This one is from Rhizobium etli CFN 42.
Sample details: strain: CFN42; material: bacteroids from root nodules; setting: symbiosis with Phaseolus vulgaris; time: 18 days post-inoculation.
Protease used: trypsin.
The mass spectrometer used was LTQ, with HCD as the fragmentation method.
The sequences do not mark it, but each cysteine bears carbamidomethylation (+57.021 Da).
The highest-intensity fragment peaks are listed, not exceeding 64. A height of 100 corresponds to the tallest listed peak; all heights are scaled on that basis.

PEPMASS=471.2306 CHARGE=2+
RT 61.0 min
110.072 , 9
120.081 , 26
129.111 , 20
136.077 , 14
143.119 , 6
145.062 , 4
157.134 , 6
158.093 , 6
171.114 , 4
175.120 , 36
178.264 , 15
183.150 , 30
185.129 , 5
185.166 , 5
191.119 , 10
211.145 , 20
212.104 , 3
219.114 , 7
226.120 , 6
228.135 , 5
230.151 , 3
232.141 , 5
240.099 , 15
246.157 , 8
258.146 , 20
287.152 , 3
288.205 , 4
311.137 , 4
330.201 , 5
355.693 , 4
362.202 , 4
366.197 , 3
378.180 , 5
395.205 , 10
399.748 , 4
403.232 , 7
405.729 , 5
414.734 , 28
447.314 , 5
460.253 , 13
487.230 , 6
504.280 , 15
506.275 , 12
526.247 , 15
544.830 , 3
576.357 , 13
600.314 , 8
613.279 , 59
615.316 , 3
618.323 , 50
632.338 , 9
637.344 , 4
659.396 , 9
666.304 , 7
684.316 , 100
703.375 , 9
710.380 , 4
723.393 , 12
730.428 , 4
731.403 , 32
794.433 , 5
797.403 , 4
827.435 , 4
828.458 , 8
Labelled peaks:
ion	m/z
y1	175.120
y2	232.141
y3	395.205
y4	526.247
y5	613.279
y6	684.316
y7	797.403
b2	145.062
b3	258.146
y1-NH3	158.093
y3-NH3	378.180
y6-H2O	666.304
a3	230.151
Y immonium	136.077
Putative peptide: SGIASMYGR [0.99]
Mods: none | Theoretical neutral mass: 940.4437 Da | Precursor error: +3.2 ppm | Bond coverage: 7 of 8 | Source protein: Hypothetical conserved protein (RHE_CH01912, Q2K8Y8) | Protein positions: 51-59 | Neutral mass: 940.447 Da | Order taken from the database: S1-G2